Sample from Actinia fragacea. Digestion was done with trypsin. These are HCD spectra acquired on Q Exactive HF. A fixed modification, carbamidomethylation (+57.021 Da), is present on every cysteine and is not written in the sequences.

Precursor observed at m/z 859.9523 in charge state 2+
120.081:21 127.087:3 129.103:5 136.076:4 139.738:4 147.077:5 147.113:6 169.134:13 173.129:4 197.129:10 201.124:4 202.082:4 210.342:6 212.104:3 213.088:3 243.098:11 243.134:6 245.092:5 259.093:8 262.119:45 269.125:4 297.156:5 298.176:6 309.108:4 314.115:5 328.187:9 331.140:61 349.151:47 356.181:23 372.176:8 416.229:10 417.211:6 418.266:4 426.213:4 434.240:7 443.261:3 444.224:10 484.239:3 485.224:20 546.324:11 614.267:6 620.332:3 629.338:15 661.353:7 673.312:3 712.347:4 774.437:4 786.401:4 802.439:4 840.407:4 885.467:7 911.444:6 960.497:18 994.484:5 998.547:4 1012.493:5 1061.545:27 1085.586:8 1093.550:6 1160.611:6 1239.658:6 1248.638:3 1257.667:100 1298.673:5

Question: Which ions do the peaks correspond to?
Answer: 120.08 is F immonium; 129.10 is y1-H2O; 147.11 is y1; 169.13 is int. PV-CO; 173.13 is int. SL-CO; 197.13 is int. PV; 201.12 is int. SL; 202.08 is int. NS; 243.13 is int. EL; 245.09 is b2-NH3; 262.12 is b2; 298.18 is int. SLP; 331.14 is b3-H2O; 349.15 is b3; 418.27 is y4; 444.22 is b4-H2O; 484.24 is int. PVTGE; 546.32 is y5; 620.33 is y12-H2O++; 629.34 is y12++; 661.35 is y6; 774.44 is y7; 885.47 is y8-H2O; 960.50 is y9; 1061.55 is y10; 1160.61 is y11; 1239.66 is y12-H2O; 1257.67 is y12

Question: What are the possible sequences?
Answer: FNSLPVTGELDQATVK
Est. probability: 0.99

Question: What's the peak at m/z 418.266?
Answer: The identity of the m/z 418.266 peak is y4: the last 4 residues (ATVK), charge 1+.

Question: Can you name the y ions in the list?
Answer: y1, y4, y5, y6, y7, y9, y10, y11 and y12.

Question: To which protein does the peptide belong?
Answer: 50 kDa hatching enzyme-like (LOC116286565, A0A6P8GZR6, Actinia tenebrosa), residues 54 to 69 (not unique: other genes encoding it, 1).

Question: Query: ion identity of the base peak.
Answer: m/z 1257.667 corresponds to y12, i.e. the last 12 residues (PVTGELDQATVK), charge 1+.